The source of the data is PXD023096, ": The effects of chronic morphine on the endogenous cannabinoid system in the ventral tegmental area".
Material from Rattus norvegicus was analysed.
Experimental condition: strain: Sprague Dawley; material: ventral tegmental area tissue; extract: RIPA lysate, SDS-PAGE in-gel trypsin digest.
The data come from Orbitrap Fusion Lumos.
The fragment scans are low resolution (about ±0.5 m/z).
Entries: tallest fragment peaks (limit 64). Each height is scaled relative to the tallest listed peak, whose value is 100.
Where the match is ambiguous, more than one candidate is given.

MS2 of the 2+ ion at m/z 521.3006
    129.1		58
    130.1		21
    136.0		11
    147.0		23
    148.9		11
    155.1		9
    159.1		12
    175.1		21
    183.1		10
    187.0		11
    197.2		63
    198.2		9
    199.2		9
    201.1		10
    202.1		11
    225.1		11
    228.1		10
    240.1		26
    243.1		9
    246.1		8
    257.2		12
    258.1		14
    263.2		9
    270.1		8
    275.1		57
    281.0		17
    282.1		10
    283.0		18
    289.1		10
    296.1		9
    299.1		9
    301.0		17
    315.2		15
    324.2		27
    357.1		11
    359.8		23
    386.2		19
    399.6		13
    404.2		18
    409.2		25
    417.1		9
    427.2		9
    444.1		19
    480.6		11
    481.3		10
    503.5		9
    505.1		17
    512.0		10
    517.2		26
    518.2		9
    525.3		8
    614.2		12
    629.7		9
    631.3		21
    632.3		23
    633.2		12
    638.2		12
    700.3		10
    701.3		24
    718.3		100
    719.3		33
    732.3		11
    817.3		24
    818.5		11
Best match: (-nh3)-QIVSNLEKK 50%; or (-nh3)-QLVSNLEKK 50%
Neutral mass: 1040.587 Da
Fragment ions (first sequence): 129.1 is y1-H2O, 147.0 is y1, 197.2 is a2, 225.1 is b2, 258.1 is y2-NH3, 275.1 is y2, 296.1 is a3, 324.2 is b3, 359.8 is y6++, 404.2 is y3, 409.2 is y7++, 517.2 is y4, 518.2 is y4 isotope, 525.3 is b5, 631.3 is y5, 638.2 is b6, 700.3 is y6-H2O, 701.3 is y6-NH3, 718.3 is y6, 719.3 is y6 isotope, 817.3 is y7, 818.5 is y7 isotope